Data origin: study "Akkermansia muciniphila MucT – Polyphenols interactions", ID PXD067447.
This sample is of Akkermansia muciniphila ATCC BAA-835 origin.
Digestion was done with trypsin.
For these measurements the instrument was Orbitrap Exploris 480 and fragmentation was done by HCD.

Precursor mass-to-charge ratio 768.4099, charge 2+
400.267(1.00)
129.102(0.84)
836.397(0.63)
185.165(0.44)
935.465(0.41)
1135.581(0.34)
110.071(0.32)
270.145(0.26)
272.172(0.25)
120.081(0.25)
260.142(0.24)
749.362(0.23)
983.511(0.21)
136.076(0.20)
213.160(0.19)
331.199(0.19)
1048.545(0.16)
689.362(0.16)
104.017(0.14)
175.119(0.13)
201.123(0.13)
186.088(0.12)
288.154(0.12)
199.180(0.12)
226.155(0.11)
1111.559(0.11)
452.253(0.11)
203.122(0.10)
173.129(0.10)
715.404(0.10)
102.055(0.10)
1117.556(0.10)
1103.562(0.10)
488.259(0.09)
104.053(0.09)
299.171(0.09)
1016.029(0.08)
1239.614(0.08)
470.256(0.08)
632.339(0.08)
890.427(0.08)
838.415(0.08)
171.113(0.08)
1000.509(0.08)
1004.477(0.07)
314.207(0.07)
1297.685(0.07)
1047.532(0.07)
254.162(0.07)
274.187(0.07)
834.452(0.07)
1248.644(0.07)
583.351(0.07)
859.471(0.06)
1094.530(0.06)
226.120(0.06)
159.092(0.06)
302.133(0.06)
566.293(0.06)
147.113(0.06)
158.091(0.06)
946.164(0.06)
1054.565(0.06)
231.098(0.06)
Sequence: SSLLSLVSGSEVMAR (firm)
Mods: none
Calculated monoisotopic mass: 1534.8025 Da
Error: +1.8 ppm
Explained intensity: 28%
Bond coverage: 7 of 14
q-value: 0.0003
Protein match: GTPase HflX (hflX, B2UPE7)
Residues: 225-239
Order not fixed by the main ion series: S1-L3, G9-A14
Peak assignments: 836.397 -> y8, 935.465 -> y9, 1135.581 -> y11, 270.145 -> b3-H2O, 749.362 -> y7, 1048.545 -> y10, 175.119 -> y1, 288.154 -> b3, 102.055 -> E immonium, 1117.556 -> y11-H2O, 104.053 -> M immonium, 470.256 -> b5-H2O, 314.207 -> internal SLL, 583.351 -> b6-H2O, 158.091 -> y1-NH3